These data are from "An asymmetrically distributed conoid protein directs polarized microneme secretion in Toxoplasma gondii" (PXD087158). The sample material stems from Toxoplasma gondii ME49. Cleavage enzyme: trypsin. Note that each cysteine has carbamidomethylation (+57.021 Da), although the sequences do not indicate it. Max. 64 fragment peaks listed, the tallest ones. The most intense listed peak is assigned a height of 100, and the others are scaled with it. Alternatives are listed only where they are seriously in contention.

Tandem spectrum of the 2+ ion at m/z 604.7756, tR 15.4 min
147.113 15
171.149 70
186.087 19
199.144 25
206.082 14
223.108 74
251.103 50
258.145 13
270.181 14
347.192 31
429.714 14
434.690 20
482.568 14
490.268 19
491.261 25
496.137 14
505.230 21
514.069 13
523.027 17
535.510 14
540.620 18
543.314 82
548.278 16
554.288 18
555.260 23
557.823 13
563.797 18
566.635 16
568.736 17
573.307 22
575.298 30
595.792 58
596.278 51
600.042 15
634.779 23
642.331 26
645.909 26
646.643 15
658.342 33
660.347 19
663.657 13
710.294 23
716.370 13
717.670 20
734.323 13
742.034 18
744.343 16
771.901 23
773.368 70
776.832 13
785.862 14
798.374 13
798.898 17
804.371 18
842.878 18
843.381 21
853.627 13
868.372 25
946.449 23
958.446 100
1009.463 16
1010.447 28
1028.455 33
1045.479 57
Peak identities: 147.113 (y1+), 347.192 (y3+), 543.314 (y5+), 658.342 (y6+), 773.368 (y7+), 958.446 (y9+), 1045.479 (y10+), 251.103 (b2+), 258.145 (y2-H2O+), 1028.455 (y10-NH3+), 223.108 (a2+)
Best hit: YSGQDDPVAEK, firm, 99%
Modifications: none
Elemental formula: C51H77N13O21
Backbone bonds with an ion: 7 of 10
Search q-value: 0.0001
Taxon: Toxoplasma gondii
Measured neutral mass: 1207.537 Da